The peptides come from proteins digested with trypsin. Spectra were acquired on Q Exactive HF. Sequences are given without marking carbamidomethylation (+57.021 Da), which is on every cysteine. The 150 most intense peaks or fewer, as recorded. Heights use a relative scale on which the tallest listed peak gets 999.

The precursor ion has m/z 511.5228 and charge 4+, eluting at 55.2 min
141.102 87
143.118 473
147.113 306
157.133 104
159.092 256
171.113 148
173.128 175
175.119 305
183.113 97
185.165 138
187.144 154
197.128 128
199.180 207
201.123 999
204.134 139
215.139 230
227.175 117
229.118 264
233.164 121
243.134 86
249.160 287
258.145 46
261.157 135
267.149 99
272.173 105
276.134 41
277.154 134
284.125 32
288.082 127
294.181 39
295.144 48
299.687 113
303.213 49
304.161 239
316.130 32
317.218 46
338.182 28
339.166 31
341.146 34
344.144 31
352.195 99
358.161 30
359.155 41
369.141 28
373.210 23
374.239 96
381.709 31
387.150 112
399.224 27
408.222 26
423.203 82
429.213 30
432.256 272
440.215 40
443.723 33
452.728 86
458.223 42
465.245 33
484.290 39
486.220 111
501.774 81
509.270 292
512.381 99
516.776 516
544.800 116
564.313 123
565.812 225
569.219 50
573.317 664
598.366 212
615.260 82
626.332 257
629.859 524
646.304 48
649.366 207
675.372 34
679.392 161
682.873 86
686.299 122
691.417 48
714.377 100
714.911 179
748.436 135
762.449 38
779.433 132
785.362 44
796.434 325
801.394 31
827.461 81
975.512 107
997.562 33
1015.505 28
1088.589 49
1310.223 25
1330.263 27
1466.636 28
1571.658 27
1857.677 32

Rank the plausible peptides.
VGDDVEAVILTLDRDERK [very high, 99%]

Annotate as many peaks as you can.
147.113 y1 | 288.082 internal GDD | 303.213 y2 | 344.144 internal DVE | 352.195 y5++ | 359.155 a4 | 369.141 b4-H2O | 387.150 b4 | 399.224 internal VEAV | 432.256 y3 | 458.223 a5 | 486.220 b5 | 516.776 y8++ | 564.313 y9-H2O++ | 573.317 y9++ | 615.260 b6 | 629.859 y10++ | 679.392 y11++ | 686.299 b7 | 714.911 y12++ | 779.433 y13++ | 785.362 b8

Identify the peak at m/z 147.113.
You are looking at y1 at m/z 147.113, which corresponds to the last residue (K), charge 1+.